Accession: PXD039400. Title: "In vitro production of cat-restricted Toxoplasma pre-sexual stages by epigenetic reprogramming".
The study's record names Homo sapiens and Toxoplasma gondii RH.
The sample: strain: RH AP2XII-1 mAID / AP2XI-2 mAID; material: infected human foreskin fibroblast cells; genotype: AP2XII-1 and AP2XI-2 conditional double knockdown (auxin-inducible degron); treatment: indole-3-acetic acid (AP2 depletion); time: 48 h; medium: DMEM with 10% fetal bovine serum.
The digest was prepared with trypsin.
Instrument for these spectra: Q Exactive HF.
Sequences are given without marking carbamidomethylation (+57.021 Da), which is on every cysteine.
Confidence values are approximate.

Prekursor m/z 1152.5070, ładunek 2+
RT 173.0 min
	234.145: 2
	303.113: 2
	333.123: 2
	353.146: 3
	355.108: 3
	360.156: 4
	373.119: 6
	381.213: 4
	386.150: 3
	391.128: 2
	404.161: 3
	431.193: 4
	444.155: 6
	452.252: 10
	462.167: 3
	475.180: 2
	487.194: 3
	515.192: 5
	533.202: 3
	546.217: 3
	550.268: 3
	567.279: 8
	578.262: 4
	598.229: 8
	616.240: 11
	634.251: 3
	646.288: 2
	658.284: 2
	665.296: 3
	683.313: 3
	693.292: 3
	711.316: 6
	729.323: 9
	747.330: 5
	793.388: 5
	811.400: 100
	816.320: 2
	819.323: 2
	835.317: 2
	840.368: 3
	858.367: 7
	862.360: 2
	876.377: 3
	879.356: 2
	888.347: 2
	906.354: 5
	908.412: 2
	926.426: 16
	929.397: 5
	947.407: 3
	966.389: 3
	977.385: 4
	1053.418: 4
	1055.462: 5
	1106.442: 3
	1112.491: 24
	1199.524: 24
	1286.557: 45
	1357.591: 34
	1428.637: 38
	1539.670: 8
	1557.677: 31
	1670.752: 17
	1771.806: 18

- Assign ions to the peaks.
  234.145 y2, 381.213 y3, 452.252 y4, 567.279 y5, 811.400 y7, 926.426 y8, 1055.462 y9, 1112.491 y10, 1199.524 y11, 1286.557 y12, 1357.591 y13, 1428.637 y14, 1557.677 y15, 1670.752 y16, 1771.806 y17, 391.128 b3, 462.167 b4, 533.202 b5, 634.251 b6, 747.330 b7, 876.377 b8, 947.407 b9, 793.388 y7-H2O, 908.412 y8-H2O, 1539.670 y15-H2O, 373.119 b3-H2O, 444.155 b4-H2O, 515.192 b5-H2O, 616.240 b6-H2O, 729.323 b7-H2O, 858.367 b8-H2O, 929.397 b9-H2O, 303.113 CAA internal, 333.123 TCA internal, 360.156 DPF internal, 404.161 TCAA internal, 431.193 PFDA internal, 475.180 DPFD internal, 578.262 PFDAF internal, 665.296 PFDAFS internal

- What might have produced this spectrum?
  ETCAATLEAASSGEDPFDAFSK - firm

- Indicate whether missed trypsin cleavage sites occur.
  Count: 0.

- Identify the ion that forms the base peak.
  The ion observed at m/z 811.400 is y7. It represents the last 7 residues (PFDAFSK), charge 1+.

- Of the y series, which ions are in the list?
  y2, y3, y4, y5, y7, y8, y9, y10, y11, y12, y13, y14, y15, y16 and y17.

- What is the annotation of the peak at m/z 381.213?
  m/z 381.213 = y3; the last 3 residues (FSK), charge 1+.